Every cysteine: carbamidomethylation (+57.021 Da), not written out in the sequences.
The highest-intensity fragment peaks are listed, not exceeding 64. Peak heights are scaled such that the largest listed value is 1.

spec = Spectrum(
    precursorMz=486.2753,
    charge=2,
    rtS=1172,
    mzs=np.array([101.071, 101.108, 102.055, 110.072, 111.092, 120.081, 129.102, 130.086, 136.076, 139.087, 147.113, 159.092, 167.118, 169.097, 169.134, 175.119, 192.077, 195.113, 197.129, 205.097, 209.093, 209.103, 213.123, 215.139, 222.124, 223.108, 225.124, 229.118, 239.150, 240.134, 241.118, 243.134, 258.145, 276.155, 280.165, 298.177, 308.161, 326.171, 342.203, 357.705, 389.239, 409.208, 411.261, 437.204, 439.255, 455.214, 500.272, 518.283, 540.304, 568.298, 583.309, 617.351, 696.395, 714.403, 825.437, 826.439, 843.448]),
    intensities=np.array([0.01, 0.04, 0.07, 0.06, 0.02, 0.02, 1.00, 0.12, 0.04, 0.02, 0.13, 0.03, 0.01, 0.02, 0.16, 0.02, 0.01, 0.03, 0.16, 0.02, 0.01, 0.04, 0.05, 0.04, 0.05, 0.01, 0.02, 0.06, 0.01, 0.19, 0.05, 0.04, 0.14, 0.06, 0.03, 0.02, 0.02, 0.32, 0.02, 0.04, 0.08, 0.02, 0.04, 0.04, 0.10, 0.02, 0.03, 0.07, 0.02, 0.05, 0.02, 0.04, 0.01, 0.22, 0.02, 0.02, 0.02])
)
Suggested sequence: KQ[+0.9840]PVEIEK, probability 99%
Mods: deamidation on Q2; Elemental formula: C43H74N10O15; Monoisotopic mass: 970.5335 Da; Error: +2.6 ppm; Share of listed intensity explained: 71%; Backbone bonds with an ion: 7 of 7; Order not shown by the fragments: none
What each peak is:
129.102 y1-H2O
326.171 internal-Q[+0.9840]PV
714.403 y6
240.134 b2-H2O
258.145 b2
147.113 y1
130.086 y1-NH3
439.255 internal-PVEI
389.239 y3
102.055 Imm-E
518.283 y4
276.155 y2
241.118 b2-NH3
568.298 internal-PVEIE
617.351 y5
357.705 y6^2+
101.108 a1
500.272 y4-H2O
455.214 internal-Q[+0.9840]PVE
825.437 b7
843.448 y7
583.309 b5
342.203 internal-VEI
696.395 b6

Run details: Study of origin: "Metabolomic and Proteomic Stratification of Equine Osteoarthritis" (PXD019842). Source species: Equus caballus. The sample: material: synovial fluid; extract: native (no depletion). Digestion of the proteins employed trypsin. Instrument = Q Exactive.